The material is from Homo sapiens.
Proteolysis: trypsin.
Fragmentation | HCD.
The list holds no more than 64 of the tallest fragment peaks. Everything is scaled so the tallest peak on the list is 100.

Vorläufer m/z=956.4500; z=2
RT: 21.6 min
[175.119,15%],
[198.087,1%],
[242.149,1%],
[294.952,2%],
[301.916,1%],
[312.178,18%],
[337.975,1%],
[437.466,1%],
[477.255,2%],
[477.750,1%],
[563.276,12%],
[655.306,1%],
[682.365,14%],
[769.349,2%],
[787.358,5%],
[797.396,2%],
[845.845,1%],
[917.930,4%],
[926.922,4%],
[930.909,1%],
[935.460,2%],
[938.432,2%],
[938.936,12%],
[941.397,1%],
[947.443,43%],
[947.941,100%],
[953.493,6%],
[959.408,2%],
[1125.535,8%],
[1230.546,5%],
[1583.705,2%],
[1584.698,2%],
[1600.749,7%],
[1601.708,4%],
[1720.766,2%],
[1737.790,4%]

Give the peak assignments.
947.941: p-NH3++, 947.443: p-H2O++, 312.178: y2+, 175.119: y1+, 682.365: y5+, 563.276: y9++, 1125.535: y9+, 1600.749: b14+, 953.493: y7+, 1230.546: b11+, 787.358: b7+, 1737.790: b15+, 1584.698: y13+ isotope, 797.396: y6+, 959.408: b9+, 1720.766: b15-NH3+, 769.349: b7-H2O+, 1583.705: y13+, 941.397: b9-H2O+, 655.306: b6-NH3+, 242.149: b2+

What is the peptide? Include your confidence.
QLSQQSDGDRDLQEHR
Confidence: firm, 99%
Could also be: nothing close

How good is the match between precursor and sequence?
Calculated m/z 956.4488 implies an error of +1.2 ppm.